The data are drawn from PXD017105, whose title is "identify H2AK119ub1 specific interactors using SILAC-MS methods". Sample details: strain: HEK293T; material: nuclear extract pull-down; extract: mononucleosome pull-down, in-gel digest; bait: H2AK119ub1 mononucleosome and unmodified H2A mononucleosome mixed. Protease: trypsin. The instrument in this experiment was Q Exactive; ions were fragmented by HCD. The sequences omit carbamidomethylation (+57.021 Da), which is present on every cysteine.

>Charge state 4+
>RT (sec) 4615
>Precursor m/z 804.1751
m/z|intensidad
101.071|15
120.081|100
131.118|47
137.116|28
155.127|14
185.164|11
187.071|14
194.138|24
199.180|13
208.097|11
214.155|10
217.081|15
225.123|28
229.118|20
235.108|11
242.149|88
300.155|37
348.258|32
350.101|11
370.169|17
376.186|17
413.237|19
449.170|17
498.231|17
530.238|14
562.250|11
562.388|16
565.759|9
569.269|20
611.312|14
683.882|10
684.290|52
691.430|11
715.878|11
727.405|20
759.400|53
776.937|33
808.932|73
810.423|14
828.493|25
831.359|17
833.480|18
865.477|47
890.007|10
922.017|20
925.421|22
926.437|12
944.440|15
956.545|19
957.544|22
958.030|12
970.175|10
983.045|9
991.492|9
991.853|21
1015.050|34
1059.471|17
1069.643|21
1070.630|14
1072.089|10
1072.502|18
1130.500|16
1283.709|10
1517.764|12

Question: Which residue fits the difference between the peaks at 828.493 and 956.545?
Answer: The interval measures 128.052 and matches glutamine (Q), residue mass 128.059.

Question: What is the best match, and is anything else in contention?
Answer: IQPGSQQADFLDALIVSM[Oxidation]DVIQHETIGK[Label:13C(6)15N(2)]K[Label:13C(6)15N(2)] (prob. 99%)

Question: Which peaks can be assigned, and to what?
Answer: y(1)+ +K[Label:13C(6)15N(2)] at 155.127, y(3)+ +GK[Label:13C(6)15N(2)] at 348.258, y(5)+ +TI at 562.388, y(6)+ +E at 691.430, y(7)+ +H at 828.493, y(8)+ +Q at 956.545, y(9)+ +I at 1069.643, y(11)+ +DV at 1283.709, y(12)++ +M[Oxidation] at 715.878, y(13)++ +S at 759.400, y(14)++ +V at 808.932, y(15)++ +I at 865.477, y(16)++ +L at 922.017, y(17)++ +A at 957.544, y(18)++ +D at 1015.050, b(2)+ +IQ at 242.149, b(6)+ at 611.312, b(10)+ at 1072.502, y(1)-H2O+ at 137.116, y(12)-CH4SO++ at 683.882, y(13)-CH4SO++ at 727.405, y(14)-CH4SO++ at 776.937, y(15)-CH4SO++ at 833.480, y(18)-CH4SO++ at 983.045, b(2)-NH3+ at 225.123, a(2)+ at 214.155, internal-AD at 187.071, internal-GK[Label:13C(6)15N(2)] at 194.138, internal-LD at 229.118, internal-LDA at 300.155, internal-SM[Oxidation]D at 350.101, internal-QPGS at 370.169, internal-DFL at 376.186, internal-LDAL at 413.237, internal-VSM[Oxidation]D at 449.170, internal-PGSQQ at 498.231, internal-PGSQQA at 569.269, immonium Q at 101.071, immonium F at 120.081

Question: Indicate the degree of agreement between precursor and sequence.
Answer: By calculation the m/z is 804.1753, which means an error of -0.3 ppm.